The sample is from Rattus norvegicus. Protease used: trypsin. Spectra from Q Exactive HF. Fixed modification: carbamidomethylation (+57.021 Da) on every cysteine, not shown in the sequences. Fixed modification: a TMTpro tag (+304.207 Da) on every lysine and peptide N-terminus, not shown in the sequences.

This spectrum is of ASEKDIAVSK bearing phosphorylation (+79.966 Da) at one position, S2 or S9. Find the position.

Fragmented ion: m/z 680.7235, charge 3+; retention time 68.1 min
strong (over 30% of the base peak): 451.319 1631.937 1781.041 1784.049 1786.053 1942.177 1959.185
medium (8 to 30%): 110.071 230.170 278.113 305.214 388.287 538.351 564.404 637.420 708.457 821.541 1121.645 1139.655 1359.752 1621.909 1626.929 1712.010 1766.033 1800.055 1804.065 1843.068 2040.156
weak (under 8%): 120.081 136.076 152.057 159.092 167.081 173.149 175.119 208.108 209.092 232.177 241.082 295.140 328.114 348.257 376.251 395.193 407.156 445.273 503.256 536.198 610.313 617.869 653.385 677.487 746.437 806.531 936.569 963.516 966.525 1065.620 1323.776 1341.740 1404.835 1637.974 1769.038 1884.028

With the modification on S2 there is a fit to y2 at 538.351, y4 at 708.457 and y5 at 821.541; with it on S9 there is not. The site is S2: AS[+79.9663]EKDIAVSK.

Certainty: 99%
Fragment ions:
ion	m/z
tag ion	305.214
a1	348.257
b1	376.251
b2-H3PO4	445.273
y1	451.319
y2	538.351
b5 2+	610.313
b6-H3PO4 2+	617.869
y3	637.420
b7-H3PO4 2+	653.385
y4	708.457
b9-H3PO4 2+	746.437
y5	821.541
y6	936.569
b5-H3PO4	1121.645
b8-H3PO4	1404.835
prec	2040.156